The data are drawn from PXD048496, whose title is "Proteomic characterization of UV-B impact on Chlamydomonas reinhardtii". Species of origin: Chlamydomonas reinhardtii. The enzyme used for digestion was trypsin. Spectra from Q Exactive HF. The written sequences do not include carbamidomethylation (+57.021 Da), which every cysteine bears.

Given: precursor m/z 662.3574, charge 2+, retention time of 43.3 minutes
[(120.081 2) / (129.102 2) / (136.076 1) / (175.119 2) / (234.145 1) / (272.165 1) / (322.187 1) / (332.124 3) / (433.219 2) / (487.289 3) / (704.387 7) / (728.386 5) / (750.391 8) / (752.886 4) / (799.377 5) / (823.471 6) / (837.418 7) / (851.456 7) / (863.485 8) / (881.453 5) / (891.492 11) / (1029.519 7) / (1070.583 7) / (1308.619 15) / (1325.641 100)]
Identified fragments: {"120.081": "imm(F)", "129.102": "y1-H2O", "234.145": "y2", "433.219": "b4", "487.289": "y5", "837.418": "b8", "891.492": "y9"}
Sequences that fit:
- (-17.03)-QLAHSGFLPGVSK (0.90)
Elemental formula: C61H94N16O17
Intensity explained: 12%
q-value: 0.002
From protein: Uncharacterized protein (CHLRE_17g726300v5, A8J6P9)
Species: Chlamydomonas reinhardtii
Observed mass: 1322.700 Da
Order not shown by the fragments: Q1-H4, S5-L8, P9-V11, S12-K13